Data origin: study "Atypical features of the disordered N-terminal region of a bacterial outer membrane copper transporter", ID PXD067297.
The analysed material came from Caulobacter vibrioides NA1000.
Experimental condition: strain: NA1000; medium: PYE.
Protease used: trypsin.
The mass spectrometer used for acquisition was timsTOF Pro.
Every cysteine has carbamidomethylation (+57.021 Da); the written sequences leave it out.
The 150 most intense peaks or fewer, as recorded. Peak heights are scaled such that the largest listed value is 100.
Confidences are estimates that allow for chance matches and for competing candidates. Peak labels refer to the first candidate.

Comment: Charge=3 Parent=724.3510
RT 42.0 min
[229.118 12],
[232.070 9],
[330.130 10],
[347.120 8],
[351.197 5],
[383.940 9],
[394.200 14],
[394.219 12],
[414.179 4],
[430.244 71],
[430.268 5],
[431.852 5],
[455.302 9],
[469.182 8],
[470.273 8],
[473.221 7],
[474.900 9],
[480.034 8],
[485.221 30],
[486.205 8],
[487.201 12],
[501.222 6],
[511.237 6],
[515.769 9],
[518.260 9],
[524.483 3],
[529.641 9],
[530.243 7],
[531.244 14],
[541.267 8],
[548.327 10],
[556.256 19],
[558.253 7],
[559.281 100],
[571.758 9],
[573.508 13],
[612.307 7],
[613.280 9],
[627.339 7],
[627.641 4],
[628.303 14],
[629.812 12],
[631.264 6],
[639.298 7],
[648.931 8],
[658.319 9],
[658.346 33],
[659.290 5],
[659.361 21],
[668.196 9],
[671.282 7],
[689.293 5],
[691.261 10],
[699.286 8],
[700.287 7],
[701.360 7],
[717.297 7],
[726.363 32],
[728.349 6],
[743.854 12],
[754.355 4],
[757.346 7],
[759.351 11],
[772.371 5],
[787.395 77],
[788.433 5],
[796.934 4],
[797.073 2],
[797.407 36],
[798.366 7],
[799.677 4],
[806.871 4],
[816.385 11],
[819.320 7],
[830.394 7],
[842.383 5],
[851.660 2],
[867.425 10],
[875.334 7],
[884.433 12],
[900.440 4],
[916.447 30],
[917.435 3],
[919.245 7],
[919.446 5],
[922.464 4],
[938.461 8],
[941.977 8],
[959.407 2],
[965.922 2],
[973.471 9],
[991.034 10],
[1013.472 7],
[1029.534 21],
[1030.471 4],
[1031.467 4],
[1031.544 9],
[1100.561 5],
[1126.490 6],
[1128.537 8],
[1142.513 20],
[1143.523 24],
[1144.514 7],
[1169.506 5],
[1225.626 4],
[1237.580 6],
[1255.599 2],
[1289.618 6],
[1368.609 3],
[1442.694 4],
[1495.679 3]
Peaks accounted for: 559.281 is y5, 787.395 is y7, 430.244 is y4, 797.407 is b9, 658.346 is y6, 726.363 is b8, 485.221 is b5, 916.447 is y8, 1143.523 is b12 iso1, 1029.534 is y9, 1142.513 is b12, 556.256 is b6, 394.200 is y7^2, 884.433 is b10, 229.118 is internal EV, 613.280 is b7, 232.070 is b2, 541.267 is y5-H2O, 941.977 is y18^2, 1013.472 is b11, 1237.580 is b13-H2O, 501.222 is internal EELE, 1495.679 is b15-H2O, 1255.599 is b13
Candidate: ACGPVAGLASEELEEVEPTGR
ID confidence: near certain, 99%
Alternatives: nothing close
PTMs: only the fixed ones | Calculated monoisotopic mass: 2170.0212 Da | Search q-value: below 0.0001 | Precursor neutral mass: 2170.031 Da | Order not fixed by the main ion series: A1-C2, P4-V5, P18-R21